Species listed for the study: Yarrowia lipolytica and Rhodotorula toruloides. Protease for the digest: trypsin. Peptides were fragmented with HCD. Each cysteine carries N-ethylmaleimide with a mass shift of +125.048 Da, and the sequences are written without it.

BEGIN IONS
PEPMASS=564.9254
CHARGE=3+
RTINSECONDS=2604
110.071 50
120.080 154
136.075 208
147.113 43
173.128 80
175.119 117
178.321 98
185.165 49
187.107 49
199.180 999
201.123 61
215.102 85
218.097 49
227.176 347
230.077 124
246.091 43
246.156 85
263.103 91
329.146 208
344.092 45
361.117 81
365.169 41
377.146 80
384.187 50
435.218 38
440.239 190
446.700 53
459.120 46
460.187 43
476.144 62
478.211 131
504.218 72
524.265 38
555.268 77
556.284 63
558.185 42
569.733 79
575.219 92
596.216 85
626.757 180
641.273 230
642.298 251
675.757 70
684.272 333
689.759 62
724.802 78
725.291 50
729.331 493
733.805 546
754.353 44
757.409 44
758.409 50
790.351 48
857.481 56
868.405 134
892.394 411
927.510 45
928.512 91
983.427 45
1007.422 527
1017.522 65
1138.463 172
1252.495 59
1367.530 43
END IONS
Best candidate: LIVDNMDYSSDGHAR (prob. 0.99)
Mods: none; Mass error: -1.7 ppm; Explained intensity: 75%; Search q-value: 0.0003; Order taken from the database: G12-H13
Assigned peaks:
110.071  Imm-H
136.075  Imm-Y
175.119  y1
187.107  internal-VD-CO
199.180  a2
215.102  internal-VD
218.097  internal-NM-CO
227.176  b2
230.077  internal-DN
246.091  internal-NM
246.156  y2
329.146  internal-VDN
361.117  internal-DNM
365.169  y7^2+
440.239  y4
446.700  y8^2+
460.187  internal-VDNM
476.144  internal-DNMD
504.218  y9^2+
555.268  y5
569.733  y10^2+
626.757  y11^2+
642.298  y6
675.757  y12-NH3^2+
684.272  y12^2+
724.802  y13-H2O^2+
725.291  y13-NH3^2+
729.331  y7
733.805  y13^2+
790.351  y14^2+
892.394  y8
1007.422  y9
1138.463  y10
1252.495  y11
1367.530  y12